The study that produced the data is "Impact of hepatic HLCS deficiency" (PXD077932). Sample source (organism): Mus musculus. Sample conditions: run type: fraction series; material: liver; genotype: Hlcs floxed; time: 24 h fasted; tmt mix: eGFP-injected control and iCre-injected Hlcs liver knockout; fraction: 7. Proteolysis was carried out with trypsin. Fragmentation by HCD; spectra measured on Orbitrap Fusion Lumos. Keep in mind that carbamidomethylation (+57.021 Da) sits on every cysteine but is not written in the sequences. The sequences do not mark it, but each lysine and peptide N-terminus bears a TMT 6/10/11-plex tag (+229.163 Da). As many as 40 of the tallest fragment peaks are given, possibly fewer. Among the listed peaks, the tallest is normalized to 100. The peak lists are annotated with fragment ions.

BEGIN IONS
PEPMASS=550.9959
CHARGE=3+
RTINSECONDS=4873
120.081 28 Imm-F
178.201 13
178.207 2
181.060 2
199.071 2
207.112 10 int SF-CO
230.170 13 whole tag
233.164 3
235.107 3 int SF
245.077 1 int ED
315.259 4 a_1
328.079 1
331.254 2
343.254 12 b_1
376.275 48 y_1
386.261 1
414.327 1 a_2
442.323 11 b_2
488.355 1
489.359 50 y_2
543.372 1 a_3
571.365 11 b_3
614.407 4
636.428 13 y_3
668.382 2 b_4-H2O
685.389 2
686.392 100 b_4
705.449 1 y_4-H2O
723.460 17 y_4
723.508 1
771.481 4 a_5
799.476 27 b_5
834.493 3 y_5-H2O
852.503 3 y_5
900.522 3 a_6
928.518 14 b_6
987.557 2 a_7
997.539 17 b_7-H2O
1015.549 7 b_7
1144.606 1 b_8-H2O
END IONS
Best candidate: LVEDLESFLK, high, 99%
Chemical formula: C71[13C]8H129N13[15N]2O22 | Calculated monoisotopic mass: 1649.9646 Da | Matched intensity: 92% | Bond coverage: 9 of 9 | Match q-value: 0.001 | Protein match: Sodium/potassium-transporting ATPase subunit beta-3 (Atp1b3, P97370) | Measured neutral mass: 1649.966 Da